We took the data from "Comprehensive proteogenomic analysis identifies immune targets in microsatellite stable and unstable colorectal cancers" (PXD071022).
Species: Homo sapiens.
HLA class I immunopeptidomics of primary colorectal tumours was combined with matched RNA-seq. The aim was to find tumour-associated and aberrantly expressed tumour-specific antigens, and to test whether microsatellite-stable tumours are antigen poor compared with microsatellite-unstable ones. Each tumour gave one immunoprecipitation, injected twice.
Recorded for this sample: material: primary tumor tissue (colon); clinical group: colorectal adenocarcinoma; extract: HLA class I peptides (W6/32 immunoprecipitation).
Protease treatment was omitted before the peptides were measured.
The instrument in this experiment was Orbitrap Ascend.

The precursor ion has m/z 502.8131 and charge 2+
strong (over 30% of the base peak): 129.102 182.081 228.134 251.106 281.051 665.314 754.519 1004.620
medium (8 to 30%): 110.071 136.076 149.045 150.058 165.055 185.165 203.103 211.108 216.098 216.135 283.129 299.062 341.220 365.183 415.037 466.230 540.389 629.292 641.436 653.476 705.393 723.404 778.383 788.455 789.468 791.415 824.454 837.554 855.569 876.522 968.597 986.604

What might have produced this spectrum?
KKIGLLTTM
Probability: 0.99
Other possibilities: none found

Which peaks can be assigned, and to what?
150.058,y1
251.106,y2
876.522,y8
540.389,b5
653.476,b6
754.519,b7
855.569,b8
837.554,b8-H2O
1004.620,parent
Another precursor seems to contribute: VQIPPSTTY (2+, m/z 503.27): y1 182.081, b2 228.134, y2 283.129, b3 341.220, y6 665.314, b7 723.404, b8 824.454